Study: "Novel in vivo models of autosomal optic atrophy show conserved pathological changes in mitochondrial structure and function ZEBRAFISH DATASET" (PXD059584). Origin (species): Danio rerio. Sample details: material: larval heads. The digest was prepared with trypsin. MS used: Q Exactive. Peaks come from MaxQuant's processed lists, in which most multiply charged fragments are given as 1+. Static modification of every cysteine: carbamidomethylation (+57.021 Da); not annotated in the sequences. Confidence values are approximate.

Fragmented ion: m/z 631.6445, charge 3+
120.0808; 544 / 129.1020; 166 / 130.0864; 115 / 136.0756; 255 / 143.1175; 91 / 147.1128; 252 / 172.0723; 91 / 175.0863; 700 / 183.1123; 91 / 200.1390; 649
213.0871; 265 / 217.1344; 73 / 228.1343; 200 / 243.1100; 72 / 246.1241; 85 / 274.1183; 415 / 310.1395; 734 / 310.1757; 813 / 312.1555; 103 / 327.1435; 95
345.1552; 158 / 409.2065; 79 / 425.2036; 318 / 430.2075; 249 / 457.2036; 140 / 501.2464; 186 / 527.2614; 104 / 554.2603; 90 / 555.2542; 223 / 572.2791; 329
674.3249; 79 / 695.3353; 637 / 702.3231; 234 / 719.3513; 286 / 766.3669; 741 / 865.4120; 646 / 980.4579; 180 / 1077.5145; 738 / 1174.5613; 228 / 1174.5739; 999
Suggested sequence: NLW[+15.9949]AAFPPDVAGNVDYK (probable, 90%)
Elemental formula: C88H125N21O26
Mass error: +0.6 ppm
Explained intensity: 82%
Precursor neutral mass: 1891.912 Da
Marked peaks: immonium F at 120.08, y1-H2O at 129.10, y1-NH3 at 130.09, immonium Y at 136.08, y1 at 147.11, internal GN at 172.07, a2 at 200.14, internal PD at 213.09, b2 at 228.13, internal AGN at 243.11, internal W[+15.9949]A-CO at 246.12, internal W[+15.9949]A at 274.12, internal PPD at 310.14, y2 at 310.18, internal PDV at 312.16, internal W[+15.9949]AA at 345.16, internal PPDV at 409.21, y3 at 425.20, b3 at 430.21, b4 at 501.25, internal PDVAGN at 554.26, b5-NH3 at 555.25, b5 at 572.28, y6 at 695.34, b6-NH3 at 702.32, b6 at 719.35, y7 at 766.37, y9 at 980.46, y10 at 1077.51, y11 at 1174.57